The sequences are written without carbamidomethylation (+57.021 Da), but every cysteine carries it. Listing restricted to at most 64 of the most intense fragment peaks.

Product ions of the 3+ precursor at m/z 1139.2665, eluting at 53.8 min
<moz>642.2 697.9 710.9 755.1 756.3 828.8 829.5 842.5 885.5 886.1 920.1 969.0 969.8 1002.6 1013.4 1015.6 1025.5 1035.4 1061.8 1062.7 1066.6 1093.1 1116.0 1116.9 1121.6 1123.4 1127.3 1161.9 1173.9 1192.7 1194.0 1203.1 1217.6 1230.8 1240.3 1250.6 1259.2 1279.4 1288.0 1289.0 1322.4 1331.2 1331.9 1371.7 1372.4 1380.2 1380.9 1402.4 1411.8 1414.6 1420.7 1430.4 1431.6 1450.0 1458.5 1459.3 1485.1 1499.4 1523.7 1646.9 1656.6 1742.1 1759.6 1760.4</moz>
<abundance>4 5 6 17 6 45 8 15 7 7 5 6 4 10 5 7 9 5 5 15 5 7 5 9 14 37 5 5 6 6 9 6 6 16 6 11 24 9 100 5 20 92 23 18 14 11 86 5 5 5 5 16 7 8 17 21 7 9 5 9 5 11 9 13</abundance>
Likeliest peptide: AAVEEGVVSGGGTAYINAIPKVDALIETLEGDEK
Confidence: 0.90
Also possible: none
Mods: none; Chemical formula: C149H243N37O54; Intensity explained: 55%; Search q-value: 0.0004; Residues the ladder does not order: A1-E5, T13-A14, Y15-A18, P20-D23, A24-I26, E27-K34
Assignments: 1288.0 is y25++ | 1331.2 is y26++ | 1380.9 is y27++ | 828.8 is y15++ | 1259.2 is y24++ | 1371.7 is y27-H2O++ | 1458.5 is y29++ | 755.1 is b8 | 1230.8 is y23++ | 1430.4 is y28++ | 1250.6 is y24-NH3++ or y24-H2O++ | 1759.6 is b19 | 1025.5 is y19-H2O++ | 1450.0 is y29-NH3++ or y29-H2O++ | 885.5 is y16++ | 1217.6 is y11 | 1116.0 is y20++ | 1013.4 is b12 | 1656.6 is y15 | 920.1 is y8

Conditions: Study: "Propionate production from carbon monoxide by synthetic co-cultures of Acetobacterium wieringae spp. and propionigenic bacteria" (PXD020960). The study covers Acetobacterium wieringae and Anaerotignum neopropionicum DSM 3847. Sample conditions: strain: Acetobacterium wieringae strain JM + Anaerotignum neopropionicum DSM 3847; material: cell pellet; treatment: carbon monoxide with 20 mM acetate; medium: basal medium with 1 mM formate, 0.1 g/L yeast extract, 20 mM acetate, CO/N2/CO2 (50:30:20) headspace; time: day 4; extract: SDS lysate, in-gel trypsin digest; fraction: gel slice 2. The proteins had been digested by trypsin. How were the spectra acquired? On LTQ Orbitrap, using CID. Expect fragment mass errors of up to 0.5 m/z.